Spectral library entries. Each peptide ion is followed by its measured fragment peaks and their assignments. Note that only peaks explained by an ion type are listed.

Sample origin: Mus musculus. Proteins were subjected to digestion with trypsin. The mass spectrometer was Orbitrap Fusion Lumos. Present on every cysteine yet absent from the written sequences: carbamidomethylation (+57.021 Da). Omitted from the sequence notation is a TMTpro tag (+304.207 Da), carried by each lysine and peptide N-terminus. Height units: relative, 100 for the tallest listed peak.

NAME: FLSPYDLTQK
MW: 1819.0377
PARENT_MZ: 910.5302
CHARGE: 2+
m/z         intensidad  asignación
120.0813    32          F immonium
136.0762    25          Y immonium
305.2153    70          intact tag
424.2919    44          a_1
451.3209    43          y_1
452.2848    100         b_1
565.3701    40          b_2
579.3767    14          y_2
652.4047    64          b_3
680.4320    24          y_3
793.5181    17          y_4
1027.5488   35          b_6
1168.6591   15          y_7
Match probability: 0.99

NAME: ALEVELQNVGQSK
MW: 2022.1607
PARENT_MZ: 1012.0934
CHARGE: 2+
m/z         intensidad  asignación
305.2166    71          intact tag
376.2529    96          b_1
451.3277    40          y_1
489.3398    37          b_2
538.3571    63          y_2
618.3827    93          b_3
717.4501    62          b_4
723.4412    52          y_4
846.4932    100         b_5
936.5504    29          y_6
1201.6823   29          b_8
Match probability: 0.99

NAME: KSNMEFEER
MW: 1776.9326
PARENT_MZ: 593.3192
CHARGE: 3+
m/z         intensidad  asignación
102.0558    21          E immonium
112.0878    12          R-NH3 immonium
120.0818    25          F immonium
158.0937    20          y_1-NH3
175.1199    100         y_1
304.1635    69          y_2
305.2172    35          intact tag
469.8031    16          b_3(2+)
580.2729    29          y_4
599.8461    19          b_5(2+)
1041.4456   15          y_8
Match probability: 0.98

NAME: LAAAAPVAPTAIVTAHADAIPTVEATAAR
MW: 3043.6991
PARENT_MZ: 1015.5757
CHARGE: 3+
m/z         intensidad  asignación
110.0720    38          H immonium
175.1209    8           y_1
199.1082    9           PT internal
252.1356    23          APT-H2O internal
268.1693    10          APV internal
270.1462    13          APT internal
390.3044    7           a_1
418.3005    12          b_1
489.3442    10          b_2
560.3751    18          b_3
631.4150    36          b_4
702.4483    100         b_5
898.5692    16          b_7
915.4852    56          y_9
969.6109    35          b_8
1099.6234   29          y_11
1214.6476   20          y_12
1285.6813   26          y_13
1422.7571   15          y_14
1423.7570   16          y_14 13C
1594.8040   13          y_16
Match probability: 0.99

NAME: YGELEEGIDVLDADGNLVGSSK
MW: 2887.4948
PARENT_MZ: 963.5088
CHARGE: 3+
m/z         intensidad  asignación
102.0553    13          E immonium
143.1184    8           GI-CO internal
171.1143    5           GI internal
187.0725    8           GE internal
187.1081    9           DV-CO internal
215.1031    6           DV internal
229.1194    9           ID internal
241.0833    4           EE-H2O internal
259.0934    6           EE internal
285.1574    5           GNL internal
286.1400    10          GID internal
300.1566    4           GEL internal
305.2158    10          intact tag
316.1159    4           EEG internal
328.1877    5           IDV internal
415.1837    15          EGID internal
451.3218    29          y_1
468.2804    16          b_1
525.3009    6           b_2
538.3536    23          y_2
625.3867    21          y_3
654.3441    49          b_3
664.3987    7           y_4-H2O
682.4080    100         y_4
739.4340    5           a_4
767.4279    53          b_4
781.4772    48          y_5
868.4824    5           a_5
894.5569    7           y_6
896.4710    51          b_5
1025.5171   34          b_6
1064.5267   5           b_7-H2O
1082.5375   53          b_7
1195.6188   14          b_8
1292.6451   4           b_9-H2O
1310.6478   36          b_9
1409.7263   8           b_10
Match probability: 0.99

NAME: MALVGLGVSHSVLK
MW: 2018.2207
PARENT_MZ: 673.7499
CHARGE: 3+
m/z         intensidad  asignación
110.0717    100         H immonium
157.0996    4           VG internal
171.1142    5           GL internal
197.1037    16          SH-CO internal
207.0896    8           SH-H2O internal
225.0991    32          SH internal
228.1347    4           GLG internal
244.1311    3           GVS internal
294.1202    6           SHS-H2O internal
305.2158    12          intact tag
312.1319    10          SHS internal
324.1660    4           VSH internal
327.2049    4           VGLG internal
408.2644    5           a_1
411.1988    4           VSHS internal
435.2803    6           y_5-H2O(2+)
436.2583    22          b_1
444.2885    5           y_5(2+)
451.3226    53          y_1
479.3002    6           a_2
507.2933    48          b_2
564.4072    56          y_2
592.3851    10          a_3
620.3793    85          b_3
626.3700    7           b_10-H2O(2+)
650.8963    4           y_10(2+)
663.4761    30          y_3
669.8837    16          b_11-H2O(2+)
678.8907    8           b_11(2+)
691.4517    5           a_4
719.4473    57          b_4
750.5051    51          y_4
776.4689    80          b_5
861.5601    5           a_6
869.5517    3           y_5-H2O
887.5704    9           y_5
889.5488    23          b_6
946.5752    52          b_7
974.6039    11          y_6
1045.6525   17          b_8
1114.6627   12          b_9-H2O
1130.6884   8           y_8
1132.6829   14          b_9
1300.7882   5           y_10
Match probability: 0.99